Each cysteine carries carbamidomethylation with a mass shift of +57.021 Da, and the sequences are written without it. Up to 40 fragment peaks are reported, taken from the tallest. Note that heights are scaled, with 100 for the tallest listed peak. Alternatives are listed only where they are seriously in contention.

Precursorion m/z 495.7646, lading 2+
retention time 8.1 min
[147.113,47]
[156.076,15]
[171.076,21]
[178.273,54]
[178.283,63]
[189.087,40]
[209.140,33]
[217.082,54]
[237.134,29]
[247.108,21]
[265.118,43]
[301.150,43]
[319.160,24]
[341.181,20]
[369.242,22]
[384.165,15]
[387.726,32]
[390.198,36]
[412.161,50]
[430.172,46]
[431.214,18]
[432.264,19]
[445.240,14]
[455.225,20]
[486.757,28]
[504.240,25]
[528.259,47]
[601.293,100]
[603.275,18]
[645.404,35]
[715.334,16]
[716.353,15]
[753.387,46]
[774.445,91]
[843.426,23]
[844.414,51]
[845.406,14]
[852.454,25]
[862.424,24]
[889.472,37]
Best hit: TDETRLQK - 0.99
PTMs: none | Molecular formula: C40H71N13O16 | Calculated monoisotopic mass: 989.5142 Da | Matched intensity: 34% | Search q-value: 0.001 | From protein: HMG box transcription factor BBX (BBX, Q8WY36) | Species: Homo sapiens | Neutral mass: 989.515 Da | Residues the ladder does not order: T4-R5
Assigned peaks:
y1 147.113
y5 645.404
y6 774.445
y6^2 387.726
y7 889.472
y7^2 445.240
b2 217.082
b5 603.275
b6 716.353
b7 844.414
a2 189.087
parent-H2O^2 486.757

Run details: The study covers Homo sapiens and Mus musculus. Sample details: genotype: JMJD5 wild type. Digest: trypsin. MS2 spectra: HCD, acquired on Orbitrap Fusion Lumos.